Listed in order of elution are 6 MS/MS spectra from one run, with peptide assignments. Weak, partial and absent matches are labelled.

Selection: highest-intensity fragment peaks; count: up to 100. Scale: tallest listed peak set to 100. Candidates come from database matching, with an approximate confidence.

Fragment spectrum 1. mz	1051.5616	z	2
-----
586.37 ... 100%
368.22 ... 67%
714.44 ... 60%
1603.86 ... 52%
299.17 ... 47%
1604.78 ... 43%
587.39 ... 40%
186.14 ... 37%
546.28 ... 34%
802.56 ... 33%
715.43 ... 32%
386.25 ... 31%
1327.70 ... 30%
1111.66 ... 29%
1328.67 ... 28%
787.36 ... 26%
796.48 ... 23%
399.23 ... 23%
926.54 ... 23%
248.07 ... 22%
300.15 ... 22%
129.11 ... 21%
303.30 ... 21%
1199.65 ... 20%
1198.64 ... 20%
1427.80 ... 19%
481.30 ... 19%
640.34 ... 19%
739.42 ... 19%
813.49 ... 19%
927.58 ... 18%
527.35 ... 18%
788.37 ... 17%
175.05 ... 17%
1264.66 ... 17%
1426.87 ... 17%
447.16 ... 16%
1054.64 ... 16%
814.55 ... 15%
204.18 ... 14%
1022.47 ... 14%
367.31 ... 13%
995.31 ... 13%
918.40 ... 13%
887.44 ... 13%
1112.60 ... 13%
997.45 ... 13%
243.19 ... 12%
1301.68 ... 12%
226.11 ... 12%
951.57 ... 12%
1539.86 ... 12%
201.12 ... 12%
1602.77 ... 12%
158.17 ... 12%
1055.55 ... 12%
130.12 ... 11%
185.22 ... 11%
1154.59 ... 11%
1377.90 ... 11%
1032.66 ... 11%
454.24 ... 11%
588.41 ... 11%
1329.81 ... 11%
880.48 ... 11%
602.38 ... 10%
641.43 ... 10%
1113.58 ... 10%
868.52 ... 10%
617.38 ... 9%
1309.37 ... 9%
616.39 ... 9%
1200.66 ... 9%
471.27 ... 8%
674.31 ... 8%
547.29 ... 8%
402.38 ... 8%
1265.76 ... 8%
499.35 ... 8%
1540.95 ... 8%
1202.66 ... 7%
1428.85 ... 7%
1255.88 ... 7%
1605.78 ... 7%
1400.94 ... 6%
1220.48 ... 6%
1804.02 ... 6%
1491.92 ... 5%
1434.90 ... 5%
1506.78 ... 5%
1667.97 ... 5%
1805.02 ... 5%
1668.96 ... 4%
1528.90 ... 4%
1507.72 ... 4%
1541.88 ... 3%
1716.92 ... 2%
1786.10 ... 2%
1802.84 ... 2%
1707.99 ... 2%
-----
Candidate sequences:
  NAISLPQ(deam)LNQAAYDSLVVGK | probable, 85%
  NAISLPQLNQ(deam)AAYDSLVVGK | outside chance, 5%
  NAISLPQLN(deam)QAAYDSLVVGK | outside chance, 5%
PTMs: deamidation on Q7
Precursor error: +1.5 ppm
Identified fragments under the best match: 368.22 = b4-H2O; 1603.86 = y15; 299.17 = b3; 1604.78 = y15 13C; 186.14 = b2; 802.56 = y15++; 386.25 = b4; 129.11 = y1-H2O; 303.30 = y3; 481.30 = b5-H2O; 1264.66 = y12; 204.18 = y2; 1022.47 = y10; 951.57 = y9; 158.17 = a2; 1377.90 = y13; 880.48 = y8; 602.38 = y6; 471.27 = a5; 402.38 = y4; 1265.76 = y12 13C; 499.35 = b5; 1804.02 = y17; 1506.78 = y14; 1805.02 = y17 13C; 1507.72 = y14 13C; 1716.92 = y16; 1786.10 = y17-H2O

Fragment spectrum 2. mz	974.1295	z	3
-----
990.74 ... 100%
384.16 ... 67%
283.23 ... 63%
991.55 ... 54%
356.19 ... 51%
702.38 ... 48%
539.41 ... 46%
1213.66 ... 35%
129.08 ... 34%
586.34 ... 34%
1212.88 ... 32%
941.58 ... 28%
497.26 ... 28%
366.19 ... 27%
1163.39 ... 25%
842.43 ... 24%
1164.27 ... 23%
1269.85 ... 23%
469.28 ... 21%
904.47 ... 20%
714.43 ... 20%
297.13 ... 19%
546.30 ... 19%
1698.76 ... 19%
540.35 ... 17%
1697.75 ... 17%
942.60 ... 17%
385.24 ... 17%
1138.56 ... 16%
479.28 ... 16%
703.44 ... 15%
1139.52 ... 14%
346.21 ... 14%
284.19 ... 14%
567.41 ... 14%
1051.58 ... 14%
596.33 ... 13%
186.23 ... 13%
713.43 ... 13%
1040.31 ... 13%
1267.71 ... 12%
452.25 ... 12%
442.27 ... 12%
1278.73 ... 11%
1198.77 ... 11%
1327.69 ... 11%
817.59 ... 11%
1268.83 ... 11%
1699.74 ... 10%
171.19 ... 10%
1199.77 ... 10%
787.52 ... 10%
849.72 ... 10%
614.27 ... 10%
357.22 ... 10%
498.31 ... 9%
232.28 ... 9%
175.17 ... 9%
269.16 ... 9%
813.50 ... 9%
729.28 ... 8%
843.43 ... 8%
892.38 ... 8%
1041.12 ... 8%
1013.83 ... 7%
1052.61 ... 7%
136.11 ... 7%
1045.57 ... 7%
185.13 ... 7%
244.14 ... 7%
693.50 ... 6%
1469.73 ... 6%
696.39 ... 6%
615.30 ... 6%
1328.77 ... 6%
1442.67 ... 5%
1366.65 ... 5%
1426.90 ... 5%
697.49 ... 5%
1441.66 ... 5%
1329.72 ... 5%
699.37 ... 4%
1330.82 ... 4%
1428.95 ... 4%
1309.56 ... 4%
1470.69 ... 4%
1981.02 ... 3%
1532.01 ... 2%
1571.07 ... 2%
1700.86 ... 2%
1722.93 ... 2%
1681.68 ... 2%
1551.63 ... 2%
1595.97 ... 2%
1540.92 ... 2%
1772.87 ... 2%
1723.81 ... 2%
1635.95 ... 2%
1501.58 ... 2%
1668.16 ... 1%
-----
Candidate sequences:
  SGD[-18.0106]AAIVDMVPGKPMCVESFSDYPPLGR | outside chance, 25%
  S[-18.0106]GDAAIVDMVPGKPMCVESFSDYPPLGR | outside chance, 15%
  another sequence or form | uncertain, 60%
Identified fragments under the best match: 990.74 = y18++; 384.16 = b5; 356.19 = a5 or b8++; 702.38 = y6; 539.41 = y5; 1212.88 = y22++; 941.58 = b10; 497.26 = b6; 366.19 = b5-H2O; 1163.39 = y21++; 842.43 = b9; 469.28 = a6; 904.47 = y8; 1698.76 = y15 13C; 540.35 = y5 13C; 1697.75 = y15; 942.60 = b10 13C; 385.24 = b5 13C; 1138.56 = y10; 479.28 = b6-H2O; 703.44 = y6 13C; 1139.52 = y10 13C; 1051.58 = y9; 596.33 = b7; 1040.31 = y19++; 1267.71 = y11; 442.27 = y4; 817.59 = y7; 1268.83 = y11 13C; 849.72 = y15++; 498.31 = b6 13C; 232.28 = y2; 175.17 = y1; 843.43 = b9 13C; 892.38 = b18++; 136.11 = imm(Y); 1469.73 = y13; 1366.65 = y12; 1470.69 = y13 13C

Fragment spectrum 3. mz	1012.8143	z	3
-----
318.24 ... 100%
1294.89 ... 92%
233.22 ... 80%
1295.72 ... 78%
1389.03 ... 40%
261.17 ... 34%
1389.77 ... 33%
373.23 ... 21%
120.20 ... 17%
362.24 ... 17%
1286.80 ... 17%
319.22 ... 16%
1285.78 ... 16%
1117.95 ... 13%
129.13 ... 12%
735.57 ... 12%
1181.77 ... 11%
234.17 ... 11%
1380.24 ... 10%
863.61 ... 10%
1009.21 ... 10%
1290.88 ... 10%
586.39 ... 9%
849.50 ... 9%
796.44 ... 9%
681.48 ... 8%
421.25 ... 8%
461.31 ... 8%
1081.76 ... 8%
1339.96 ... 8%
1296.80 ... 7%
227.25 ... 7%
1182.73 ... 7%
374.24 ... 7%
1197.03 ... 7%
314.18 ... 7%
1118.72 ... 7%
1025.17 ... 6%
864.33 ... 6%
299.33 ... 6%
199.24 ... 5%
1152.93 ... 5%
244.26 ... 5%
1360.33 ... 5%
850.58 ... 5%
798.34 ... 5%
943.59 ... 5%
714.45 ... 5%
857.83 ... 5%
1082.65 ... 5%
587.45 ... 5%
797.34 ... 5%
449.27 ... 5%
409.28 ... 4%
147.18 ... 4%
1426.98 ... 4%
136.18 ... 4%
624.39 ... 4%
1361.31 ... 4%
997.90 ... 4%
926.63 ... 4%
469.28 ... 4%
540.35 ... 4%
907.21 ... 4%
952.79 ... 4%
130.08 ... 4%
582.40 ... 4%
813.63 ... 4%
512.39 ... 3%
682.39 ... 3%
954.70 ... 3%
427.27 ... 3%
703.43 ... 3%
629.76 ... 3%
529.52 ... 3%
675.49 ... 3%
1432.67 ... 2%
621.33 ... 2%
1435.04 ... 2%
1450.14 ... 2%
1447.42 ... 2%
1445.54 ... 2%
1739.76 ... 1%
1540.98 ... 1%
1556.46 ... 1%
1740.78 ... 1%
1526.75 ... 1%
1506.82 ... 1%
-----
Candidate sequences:
  FIGM[+15.9949]PE[-18.0106]SLLYCSLHDPVSPCPAGYVTNK | outside chance, 30%
  FIGM[+15.9949]PES[-18.0106]LLYCSLHDPVSPCPAGYVTNK | outside chance, 5%
  another sequence or form | favoured, 65%
Identified fragments under the best match: 318.24 = b3; 233.22 = a2; 1389.03 = y26++ or b26++; 261.17 = y2 or b2; 120.20 = imm(F); 362.24 = y3; 1286.80 = y24++; 129.13 = y1-H2O; 849.50 = y8; 681.48 = y6; 461.31 = y4; 1360.33 = y25++; 850.58 = y8 13C; 147.18 = y1; 136.18 = imm(Y); 624.39 = y5; 682.39 = y6 13C

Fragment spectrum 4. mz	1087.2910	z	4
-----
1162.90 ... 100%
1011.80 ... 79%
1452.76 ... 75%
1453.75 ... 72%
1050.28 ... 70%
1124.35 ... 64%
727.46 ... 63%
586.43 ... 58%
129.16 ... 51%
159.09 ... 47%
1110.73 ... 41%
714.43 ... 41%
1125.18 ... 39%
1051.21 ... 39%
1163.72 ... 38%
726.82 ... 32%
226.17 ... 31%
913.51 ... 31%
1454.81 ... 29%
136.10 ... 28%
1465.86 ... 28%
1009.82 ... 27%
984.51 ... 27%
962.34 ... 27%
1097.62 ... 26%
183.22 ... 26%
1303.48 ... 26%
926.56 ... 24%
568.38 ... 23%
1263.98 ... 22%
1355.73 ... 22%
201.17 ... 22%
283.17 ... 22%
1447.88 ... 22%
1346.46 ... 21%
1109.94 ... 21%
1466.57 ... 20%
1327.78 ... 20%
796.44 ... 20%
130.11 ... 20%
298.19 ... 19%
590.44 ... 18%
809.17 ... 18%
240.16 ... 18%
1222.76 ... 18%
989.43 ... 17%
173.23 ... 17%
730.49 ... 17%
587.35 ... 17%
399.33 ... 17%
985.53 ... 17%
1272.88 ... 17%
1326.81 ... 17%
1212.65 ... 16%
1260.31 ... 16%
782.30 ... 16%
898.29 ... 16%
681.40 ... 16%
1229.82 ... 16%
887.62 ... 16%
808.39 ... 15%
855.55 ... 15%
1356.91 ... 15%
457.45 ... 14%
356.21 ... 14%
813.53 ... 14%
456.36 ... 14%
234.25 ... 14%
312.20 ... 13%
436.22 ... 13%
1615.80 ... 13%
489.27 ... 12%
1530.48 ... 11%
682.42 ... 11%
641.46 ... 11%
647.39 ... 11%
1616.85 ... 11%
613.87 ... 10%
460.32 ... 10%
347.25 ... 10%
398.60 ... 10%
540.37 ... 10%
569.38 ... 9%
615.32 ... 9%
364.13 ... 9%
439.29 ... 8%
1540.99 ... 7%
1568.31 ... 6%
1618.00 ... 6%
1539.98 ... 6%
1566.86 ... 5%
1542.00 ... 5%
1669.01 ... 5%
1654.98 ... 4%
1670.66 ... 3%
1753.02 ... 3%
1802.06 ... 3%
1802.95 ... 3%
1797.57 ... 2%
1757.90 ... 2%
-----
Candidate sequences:
  YFKELEDLEVDGQKVEVPQ(deam)PLSWYPEELAWHTNLSR | favoured, 65%
  YFKELEDLEVDGQKVEVPQPLSWYPEELAWHTNLSR as its M+1 isotope | outside chance, 15%
  YFKELEDLEVDGQ(deam)KVEVPQPLSWYPEELAWHTNLSR | outside chance, 10%
  another sequence or form | outside chance, 10%
Identified fragments under the best match: 1162.90 = y19++; 1011.80 = b17++; 1452.76 = y12; 1453.75 = y12 13C; 1050.28 = y17++; 1124.35 = b19++; 727.46 = y6; 159.09 = imm(W); 726.82 = y12++; 913.51 = y7; 136.10 = imm(Y); 984.51 = y8; 1097.62 = y9; 1303.48 = y33+++; 568.38 = b4; 1355.73 = y11; 283.17 = a2; 1447.88 = b24++; 590.44 = y5; 1222.76 = y31+++; 989.43 = y25+++; 985.53 = y8 13C; 1326.81 = y22++; 1212.65 = y20++; 681.40 = b5; 1229.82 = b21++; 808.39 = y13++; 1356.91 = y11 13C; 457.45 = y7++; 1615.80 = y13; 489.27 = y4; 1616.85 = y13 13C; 613.87 = y10++; 569.38 = b4 13C; 439.29 = b3; 1540.99 = y26++; 1566.86 = b13; 1654.98 = y28++

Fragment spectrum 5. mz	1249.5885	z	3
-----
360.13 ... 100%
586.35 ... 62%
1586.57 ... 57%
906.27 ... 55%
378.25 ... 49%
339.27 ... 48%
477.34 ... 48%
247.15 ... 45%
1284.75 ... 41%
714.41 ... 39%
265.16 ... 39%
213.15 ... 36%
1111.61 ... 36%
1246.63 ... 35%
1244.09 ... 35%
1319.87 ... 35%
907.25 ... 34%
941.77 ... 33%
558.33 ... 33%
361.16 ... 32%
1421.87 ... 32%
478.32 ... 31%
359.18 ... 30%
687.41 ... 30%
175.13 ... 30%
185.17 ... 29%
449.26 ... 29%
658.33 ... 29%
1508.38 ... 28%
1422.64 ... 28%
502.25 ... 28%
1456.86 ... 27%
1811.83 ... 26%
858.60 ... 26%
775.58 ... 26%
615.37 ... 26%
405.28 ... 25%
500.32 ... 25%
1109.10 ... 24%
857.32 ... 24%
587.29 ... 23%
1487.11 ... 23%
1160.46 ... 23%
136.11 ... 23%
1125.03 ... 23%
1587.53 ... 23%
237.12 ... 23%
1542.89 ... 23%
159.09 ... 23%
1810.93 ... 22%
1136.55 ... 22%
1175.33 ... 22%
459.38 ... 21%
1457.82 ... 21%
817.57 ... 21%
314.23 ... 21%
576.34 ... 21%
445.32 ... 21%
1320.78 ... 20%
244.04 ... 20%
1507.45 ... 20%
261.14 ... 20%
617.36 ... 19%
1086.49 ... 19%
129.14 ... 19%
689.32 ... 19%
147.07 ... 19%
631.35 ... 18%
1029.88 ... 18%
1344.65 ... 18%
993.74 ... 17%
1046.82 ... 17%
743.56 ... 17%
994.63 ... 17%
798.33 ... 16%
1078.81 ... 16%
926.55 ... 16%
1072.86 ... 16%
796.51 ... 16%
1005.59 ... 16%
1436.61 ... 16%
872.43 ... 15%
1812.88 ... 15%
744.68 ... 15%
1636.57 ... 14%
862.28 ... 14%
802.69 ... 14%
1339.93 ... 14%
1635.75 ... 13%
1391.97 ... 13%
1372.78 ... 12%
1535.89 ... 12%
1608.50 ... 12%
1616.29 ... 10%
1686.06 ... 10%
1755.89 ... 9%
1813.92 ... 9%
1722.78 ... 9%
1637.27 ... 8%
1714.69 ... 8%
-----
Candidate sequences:
  YTIVVSATASDAAPLQYLAPYSGCSMGEYFRDN[+0.9840]GK | favoured, 75%
  another sequence or form | outside chance, 25%
Identified fragments: 360.13 = b3-H2O; 1586.57 = y30++; 906.27 = y16++ or b9; 378.25 = b3; 477.34 = b4; 247.15 = b2-H2O; 1284.75 = y23++; 265.16 = b2; 941.77 = y17++; 558.33 = b5-H2O; 361.16 = b3-H2O 13C; 449.26 = a4; 1456.86 = y27++; 136.11 = imm(Y); 237.12 = a2; 1542.89 = y29++; 459.38 = b4-H2O; 817.57 = b8-H2O; 576.34 = b5; 1507.45 = y28++; 1086.49 = y9; 129.14 = y1-H2O; 147.07 = y1; 993.74 = b10; 1635.75 = y31++; 1714.69 = y15

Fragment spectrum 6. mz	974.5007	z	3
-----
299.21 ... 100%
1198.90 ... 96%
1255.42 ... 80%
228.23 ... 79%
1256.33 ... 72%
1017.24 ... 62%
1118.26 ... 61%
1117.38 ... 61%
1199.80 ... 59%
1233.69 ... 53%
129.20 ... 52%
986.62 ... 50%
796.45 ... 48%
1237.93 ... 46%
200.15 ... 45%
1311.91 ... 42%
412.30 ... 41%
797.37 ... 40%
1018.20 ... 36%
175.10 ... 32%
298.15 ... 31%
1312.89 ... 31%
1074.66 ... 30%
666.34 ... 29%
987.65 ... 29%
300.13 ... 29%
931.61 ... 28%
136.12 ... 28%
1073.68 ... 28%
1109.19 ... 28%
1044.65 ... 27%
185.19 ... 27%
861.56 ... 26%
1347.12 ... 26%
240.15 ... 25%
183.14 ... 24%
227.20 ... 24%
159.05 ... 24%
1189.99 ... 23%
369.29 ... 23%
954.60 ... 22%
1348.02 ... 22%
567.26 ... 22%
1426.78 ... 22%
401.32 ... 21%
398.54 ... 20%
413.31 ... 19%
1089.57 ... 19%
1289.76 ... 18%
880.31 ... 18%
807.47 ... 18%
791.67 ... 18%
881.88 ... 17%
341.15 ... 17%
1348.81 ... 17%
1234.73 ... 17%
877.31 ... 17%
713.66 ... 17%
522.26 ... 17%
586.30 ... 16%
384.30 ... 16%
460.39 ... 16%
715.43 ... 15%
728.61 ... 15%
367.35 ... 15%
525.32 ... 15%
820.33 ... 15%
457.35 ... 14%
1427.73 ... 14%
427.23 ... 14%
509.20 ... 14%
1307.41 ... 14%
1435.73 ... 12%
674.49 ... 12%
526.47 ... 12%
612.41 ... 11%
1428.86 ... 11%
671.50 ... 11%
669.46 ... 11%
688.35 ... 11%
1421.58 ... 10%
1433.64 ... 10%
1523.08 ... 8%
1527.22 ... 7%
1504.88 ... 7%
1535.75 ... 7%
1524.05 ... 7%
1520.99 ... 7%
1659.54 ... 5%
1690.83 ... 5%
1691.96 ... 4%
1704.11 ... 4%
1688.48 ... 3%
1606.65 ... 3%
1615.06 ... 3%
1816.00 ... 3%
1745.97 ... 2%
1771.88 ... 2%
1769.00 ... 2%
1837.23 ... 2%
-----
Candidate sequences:
  NLAILYSIGDTFSVHEAIDKCNDLIR as its M+1 isotope | probable, 90%
Identified fragments: 299.21 = b3; 1198.90 = y21++; 1255.42 = y22++; 228.23 = b2; 1017.24 = y18++; 1117.38 = y20++; 200.15 = a2; 1311.91 = y23++; 412.30 = b4; 175.10 = y1; 136.12 = imm(Y); 1073.68 = y19++; 861.56 = y7; 1347.12 = y24++; 1426.78 = y12; 401.32 = y3; 1089.57 = y9; 1289.76 = y11; 384.30 = y3-NH3 or a4; 715.43 = y6-H2O; 367.35 = y6++; 525.32 = b5; 1427.73 = y12 13C; 612.41 = y5-H2O; 671.50 = b6-NH3; 688.35 = b6

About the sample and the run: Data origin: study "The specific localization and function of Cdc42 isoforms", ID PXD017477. The biological source of the sample is Homo sapiens. The study asks whether the two splice isoforms of CDC42, the ubiquitous (CDC42u) and the brain isoform (CDC42b), bind different partners. GFP-tagged constitutively active forms of each isoform, and a GFP-only control, were expressed in HEK cells and pulled down with GFP-Trap beads. Co-precipitated proteins were identified by LC-MS/MS with 4 replicates per condition. GFP-Trap pull-down from transfected HEK cell lysates, on-bead trypsin/LysC digestion, C18 StageTip desalting; nanoLC C18 50 cm, 100 min gradient, Orbitrap Fusion with HCD and ion-trap MS/MS; Sequest HT/Proteome Discoverer search results (.msf). The protease used was trypsin. The peptide ions were fragmented by HCD; the mass spectrometer was Orbitrap Fusion. Expect fragment mass errors of up to 0.5 m/z.